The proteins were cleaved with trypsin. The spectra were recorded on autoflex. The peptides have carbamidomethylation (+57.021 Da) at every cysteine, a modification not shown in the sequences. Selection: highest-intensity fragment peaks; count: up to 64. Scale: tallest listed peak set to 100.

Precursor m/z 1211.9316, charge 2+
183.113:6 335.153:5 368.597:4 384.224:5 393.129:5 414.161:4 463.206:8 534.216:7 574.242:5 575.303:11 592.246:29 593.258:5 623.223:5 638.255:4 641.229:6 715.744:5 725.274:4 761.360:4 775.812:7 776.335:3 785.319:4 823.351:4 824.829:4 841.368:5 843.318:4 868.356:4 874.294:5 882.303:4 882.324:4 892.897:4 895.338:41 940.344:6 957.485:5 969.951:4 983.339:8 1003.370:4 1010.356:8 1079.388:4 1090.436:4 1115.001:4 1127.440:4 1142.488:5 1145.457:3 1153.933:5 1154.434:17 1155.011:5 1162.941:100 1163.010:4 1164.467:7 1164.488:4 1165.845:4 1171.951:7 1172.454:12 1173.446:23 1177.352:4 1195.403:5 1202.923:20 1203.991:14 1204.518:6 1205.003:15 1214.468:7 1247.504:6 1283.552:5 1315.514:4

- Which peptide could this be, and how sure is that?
  YYMSDDISRDS[Phospho]DGMDEQCR (confidence 95%)

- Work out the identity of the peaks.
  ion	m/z
y2	335.153
y3	463.206
y4-H2O	574.242
y4	592.246
y11-H2O++	715.744
y13-H3PO4++	775.812
y14++	882.324
y7	895.338
y16++	983.339
y8	1010.356
y9-H3PO4	1079.388
parent-H3PO4++	1162.941
y9	1177.352
parent-H2O++	1202.923
b11-H3PO4	1315.514